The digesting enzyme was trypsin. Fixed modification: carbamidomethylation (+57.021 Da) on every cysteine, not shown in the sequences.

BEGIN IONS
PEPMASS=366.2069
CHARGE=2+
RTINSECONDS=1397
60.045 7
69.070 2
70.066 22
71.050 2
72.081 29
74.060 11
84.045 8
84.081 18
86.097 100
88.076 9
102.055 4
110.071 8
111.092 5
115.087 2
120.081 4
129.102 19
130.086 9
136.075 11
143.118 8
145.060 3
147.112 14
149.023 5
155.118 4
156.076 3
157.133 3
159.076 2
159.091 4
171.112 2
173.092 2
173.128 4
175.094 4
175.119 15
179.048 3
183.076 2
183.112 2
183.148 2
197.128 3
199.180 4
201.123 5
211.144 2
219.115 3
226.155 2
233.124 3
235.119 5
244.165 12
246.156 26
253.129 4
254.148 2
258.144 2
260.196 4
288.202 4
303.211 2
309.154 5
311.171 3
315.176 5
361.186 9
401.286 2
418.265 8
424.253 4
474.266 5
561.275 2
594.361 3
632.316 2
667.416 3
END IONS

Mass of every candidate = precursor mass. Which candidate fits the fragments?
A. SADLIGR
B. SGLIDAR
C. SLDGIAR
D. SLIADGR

B, that is, SGLIDAR.

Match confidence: high
Ion assignments:
| m/z | ion |
|---|---|
| 175.119 | y1 |
| 246.156 | y2 |
| 361.186 | y3 |
| 474.266 | y4 |
| 145.060 | b2 |
| 258.144 | b3 |
| 60.045 | a1 |
| 86.097 | imm(L/I) |